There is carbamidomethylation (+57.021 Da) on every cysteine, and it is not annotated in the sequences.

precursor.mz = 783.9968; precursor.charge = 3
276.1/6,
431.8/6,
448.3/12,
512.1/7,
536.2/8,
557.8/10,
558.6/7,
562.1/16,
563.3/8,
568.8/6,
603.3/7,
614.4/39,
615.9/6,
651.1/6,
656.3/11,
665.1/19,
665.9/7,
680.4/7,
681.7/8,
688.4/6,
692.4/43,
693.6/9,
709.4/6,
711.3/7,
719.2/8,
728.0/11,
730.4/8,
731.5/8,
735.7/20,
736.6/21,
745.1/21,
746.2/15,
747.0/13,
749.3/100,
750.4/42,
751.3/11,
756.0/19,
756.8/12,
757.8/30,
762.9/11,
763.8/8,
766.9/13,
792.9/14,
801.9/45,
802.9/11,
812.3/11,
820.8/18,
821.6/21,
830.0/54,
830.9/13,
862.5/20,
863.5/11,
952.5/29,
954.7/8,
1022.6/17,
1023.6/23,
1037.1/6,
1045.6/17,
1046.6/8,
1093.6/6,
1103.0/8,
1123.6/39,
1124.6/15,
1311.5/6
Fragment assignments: b2 (276.1) | y7^2 (431.8) | y3 (448.3) | b9^2 (557.8) | y9^2 (562.1) | b10^2 (614.4) | b11^2 (665.1) | y5 (692.4) | y5 M+1 (693.6) | b6 (711.3) | y6-18 (731.5) | b12^2 (745.1) | y6 (749.3) | y6 M+1 (750.4) | b14^2 (830.0) | y7 (862.5) | y7 M+1 (863.5) | y8 (1022.6) | b18-18^2 (1093.6) | y9 (1123.6) | y9 M+1 (1124.6) | b11-17 (1311.5)
Peptide: DCQHGLQDCITCLGPM[+15.9949]WDK, 95%
Chemical formula: C96H148N28O33S4 | Precursor error: +1.7 ppm | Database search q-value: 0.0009 | Source protein: Uncharacterized protein (ACA1_123770, L8HGL2) | Residues: 87-105

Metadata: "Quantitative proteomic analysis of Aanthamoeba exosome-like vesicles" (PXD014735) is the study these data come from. The sample is from Acanthamoeba castellanii. Recorded for this sample: strain: ATCC 30010; material: extracellular vesicles from culture supernatant; medium: PYG medium (proteose peptone yeast extract glucose); extract: exosome-like vesicle protein, trypsin digest, desalted. The proteins were cleaved with trypsin. Fragment spectra were generated by CID and measured on LTQ Orbitrap. Fragment masses are of low resolution, good to about 0.5 m/z.